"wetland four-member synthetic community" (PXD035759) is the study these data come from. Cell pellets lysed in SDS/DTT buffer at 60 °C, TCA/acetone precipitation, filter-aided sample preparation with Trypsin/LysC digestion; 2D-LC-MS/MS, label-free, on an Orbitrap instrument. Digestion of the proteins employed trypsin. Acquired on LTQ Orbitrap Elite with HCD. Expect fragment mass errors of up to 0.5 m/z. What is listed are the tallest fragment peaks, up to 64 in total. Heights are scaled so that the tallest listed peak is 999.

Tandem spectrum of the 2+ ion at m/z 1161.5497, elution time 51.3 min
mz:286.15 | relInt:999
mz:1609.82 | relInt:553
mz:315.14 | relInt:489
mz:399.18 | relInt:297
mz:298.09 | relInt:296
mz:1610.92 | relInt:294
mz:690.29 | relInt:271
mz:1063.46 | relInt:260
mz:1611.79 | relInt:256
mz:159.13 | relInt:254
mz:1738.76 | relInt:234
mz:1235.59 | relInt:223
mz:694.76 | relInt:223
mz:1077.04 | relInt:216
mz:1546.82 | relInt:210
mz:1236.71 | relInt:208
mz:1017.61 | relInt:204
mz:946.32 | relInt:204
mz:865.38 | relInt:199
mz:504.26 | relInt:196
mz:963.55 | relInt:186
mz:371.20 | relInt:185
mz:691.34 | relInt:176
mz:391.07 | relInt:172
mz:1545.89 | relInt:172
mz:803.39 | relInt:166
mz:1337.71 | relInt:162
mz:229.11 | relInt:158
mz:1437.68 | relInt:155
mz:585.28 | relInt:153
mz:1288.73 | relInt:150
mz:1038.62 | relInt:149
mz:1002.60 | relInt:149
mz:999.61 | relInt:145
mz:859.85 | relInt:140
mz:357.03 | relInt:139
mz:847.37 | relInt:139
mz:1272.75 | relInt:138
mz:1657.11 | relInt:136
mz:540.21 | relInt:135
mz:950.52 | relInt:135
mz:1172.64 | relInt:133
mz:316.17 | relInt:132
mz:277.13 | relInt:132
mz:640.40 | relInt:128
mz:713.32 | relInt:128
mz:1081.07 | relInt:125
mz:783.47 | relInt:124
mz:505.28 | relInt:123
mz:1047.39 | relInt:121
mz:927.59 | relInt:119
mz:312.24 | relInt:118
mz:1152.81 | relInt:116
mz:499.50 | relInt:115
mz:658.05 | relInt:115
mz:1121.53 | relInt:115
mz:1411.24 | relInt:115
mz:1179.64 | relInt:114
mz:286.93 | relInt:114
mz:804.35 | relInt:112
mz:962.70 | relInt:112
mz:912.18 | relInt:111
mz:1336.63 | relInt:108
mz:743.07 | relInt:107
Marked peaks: 504.26 = y4, 690.29 = y6, 803.39 = y7, 950.52 = y8, 1063.46 = y9, 1235.59 = y11, 1336.63 = y12, 1437.68 = y13, 1609.82 = y15, 962.70 = y17^2+, 1047.39 = y19^2+, 229.11 = b2, 286.15 = b3, 399.18 = b4, 585.28 = b5, 713.32 = b6, 371.20 = a4 or y3-H2O, 1152.81 = precursor-H2O^2+, 159.13 = immonium W, 1236.71 = y11 M+1, 1610.92 = y15 M+1
Plausible peptides:
1. DLGIWQGDTTGDLM(ox)LGEDLTR: confident
PTMs: oxidation on M14; Chemical formula: C98H156N26O37S; Matched intensity: 42%; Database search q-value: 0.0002; From protein: SLH domain-containing protein (Ccel_3398, B8I1Q1); Residues: 42-62; Taxon: Ruminiclostridium cellulolyticum; Precursor neutral mass: 2321.085 Da